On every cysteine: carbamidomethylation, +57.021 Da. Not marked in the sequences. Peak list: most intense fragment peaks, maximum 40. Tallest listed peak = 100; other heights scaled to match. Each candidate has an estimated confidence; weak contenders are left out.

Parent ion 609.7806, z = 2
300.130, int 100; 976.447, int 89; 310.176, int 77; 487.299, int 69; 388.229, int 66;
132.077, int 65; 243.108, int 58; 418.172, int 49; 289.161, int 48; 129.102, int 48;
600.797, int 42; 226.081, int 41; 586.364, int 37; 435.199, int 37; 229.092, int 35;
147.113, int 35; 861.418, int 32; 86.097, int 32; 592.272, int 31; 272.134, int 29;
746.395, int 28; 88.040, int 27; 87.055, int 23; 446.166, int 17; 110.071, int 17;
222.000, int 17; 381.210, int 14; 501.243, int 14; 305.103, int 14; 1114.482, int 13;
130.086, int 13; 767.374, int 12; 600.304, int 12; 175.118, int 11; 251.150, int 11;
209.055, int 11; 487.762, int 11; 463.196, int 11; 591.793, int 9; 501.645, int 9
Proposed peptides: {"NQDDCVVVNR": "99%"}
Monoisotopic mass: 1217.5459 Da
Error: +0.6 ppm
Matched intensity: 43%
Protein: endo-polygalacturonase (PSYICH_LOCUS15098, A0A9P0DF86)
Location: 213-222
Interpreted peaks: y1 175.118, y2 289.161, y3 388.229, y4 487.299, y5 586.364, y6 746.395, y7 861.418, y8 976.447, b2 243.108, y2-NH3 272.134, b2-NH3 226.081, a1 87.055, Imm-D 88.040

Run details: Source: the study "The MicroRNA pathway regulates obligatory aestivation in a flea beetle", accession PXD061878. Sample source (organism): Psylliodes chrysocephalus. Recorded for this sample: material: whole body, adult females (pool of 4). The peptides come from proteins digested with trypsin. Mass spectrometer: Q Exactive. Fragmentation method: HCD.